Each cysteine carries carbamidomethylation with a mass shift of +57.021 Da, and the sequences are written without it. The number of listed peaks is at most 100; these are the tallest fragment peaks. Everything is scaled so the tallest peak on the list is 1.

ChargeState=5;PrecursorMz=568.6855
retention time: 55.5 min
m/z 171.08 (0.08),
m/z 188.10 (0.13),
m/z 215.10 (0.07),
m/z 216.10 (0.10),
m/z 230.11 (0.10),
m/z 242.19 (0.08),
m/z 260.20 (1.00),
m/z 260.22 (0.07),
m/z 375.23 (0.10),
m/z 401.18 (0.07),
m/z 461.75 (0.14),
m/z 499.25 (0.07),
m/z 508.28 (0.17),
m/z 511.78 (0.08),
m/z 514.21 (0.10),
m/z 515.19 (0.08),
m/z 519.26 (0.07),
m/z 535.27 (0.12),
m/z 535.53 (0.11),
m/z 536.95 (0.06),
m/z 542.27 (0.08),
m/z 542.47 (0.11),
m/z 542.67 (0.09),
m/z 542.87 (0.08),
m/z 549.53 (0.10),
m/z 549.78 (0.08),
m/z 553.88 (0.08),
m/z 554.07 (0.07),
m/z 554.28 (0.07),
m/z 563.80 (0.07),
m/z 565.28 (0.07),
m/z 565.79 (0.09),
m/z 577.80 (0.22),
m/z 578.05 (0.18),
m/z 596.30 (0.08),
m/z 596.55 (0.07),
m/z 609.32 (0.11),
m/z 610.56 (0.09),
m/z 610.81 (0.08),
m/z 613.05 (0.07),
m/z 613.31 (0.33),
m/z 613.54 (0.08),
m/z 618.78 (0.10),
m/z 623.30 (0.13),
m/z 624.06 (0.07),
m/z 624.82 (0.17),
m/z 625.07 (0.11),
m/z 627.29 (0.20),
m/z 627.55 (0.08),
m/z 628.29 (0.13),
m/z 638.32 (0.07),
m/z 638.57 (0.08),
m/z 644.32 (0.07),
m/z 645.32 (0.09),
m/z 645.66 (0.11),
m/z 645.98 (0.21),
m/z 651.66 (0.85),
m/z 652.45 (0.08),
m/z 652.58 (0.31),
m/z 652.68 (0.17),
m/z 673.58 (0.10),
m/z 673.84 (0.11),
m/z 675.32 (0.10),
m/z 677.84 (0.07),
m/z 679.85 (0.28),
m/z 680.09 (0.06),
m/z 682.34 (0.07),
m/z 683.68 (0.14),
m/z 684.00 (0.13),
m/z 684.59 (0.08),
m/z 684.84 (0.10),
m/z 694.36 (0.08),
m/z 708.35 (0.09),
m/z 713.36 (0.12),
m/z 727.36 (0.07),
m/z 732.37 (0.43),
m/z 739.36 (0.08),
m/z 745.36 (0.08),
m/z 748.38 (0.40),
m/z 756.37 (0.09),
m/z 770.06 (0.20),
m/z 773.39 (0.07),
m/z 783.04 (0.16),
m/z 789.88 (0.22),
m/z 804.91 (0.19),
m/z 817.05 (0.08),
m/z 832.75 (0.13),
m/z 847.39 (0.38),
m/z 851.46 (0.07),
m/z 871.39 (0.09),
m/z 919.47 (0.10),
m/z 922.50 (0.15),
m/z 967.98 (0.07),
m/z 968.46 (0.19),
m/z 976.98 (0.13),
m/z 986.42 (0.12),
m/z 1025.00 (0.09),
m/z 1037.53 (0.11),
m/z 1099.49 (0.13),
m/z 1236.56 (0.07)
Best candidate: NTQGMLK(gg)DTQLHLDDALRGQDDLK
Confidence in the match: 0.99
Calculated monoisotopic mass: 2838.3930 Da; Matched intensity: 45%; Bonds covered: 16 of 23; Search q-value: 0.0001; Protein match: Myosin-4 (Myh4, Q5SX39); Residues the ladder does not order: N1-T2, T9-Q10, A16-R18, G19-D21, L23-K24
Fragment assignments: y2 = 260.20, y17^3+ = 651.66, y18^3+ = 732.37, y13^2+ = 748.38, y16^3+ = 613.31, y12^2+ = 679.85, y19^3+ = 770.06, b6-18 = 627.29, y14^2+ = 804.91, y17-17^2+ = 968.46, y9^2+ = 508.28, a2 = 188.10, y17^2+ = 976.98, y11^2+ = 623.30, y21^3+ = 832.75, int. TQ = 230.11, b2 = 216.10, y6 = 675.32, b5-18 = 514.21, y3 = 375.23, y16^2+ = 919.47, y10^2+ = 565.79, y2-18 = 242.19, b5-17 = 515.19, y13-18^2+ = 739.36, y13^3+ = 499.25, b4 = 401.18, y17-18^2+ = 967.98, prec-17^5+ = 565.28, y14^3+ = 536.95

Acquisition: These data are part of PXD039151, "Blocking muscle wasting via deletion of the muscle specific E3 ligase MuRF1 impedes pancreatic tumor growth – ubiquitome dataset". The sample originates from Mus musculus. Conditions of this sample: material: tibialis anterior muscle (pooled); extract: diGly (K-ε-GG) ubiquitin remnant peptide enrichment. Cleaved with trypsin. Fragment spectra were generated by HCD and measured on Orbitrap Fusion Lumos.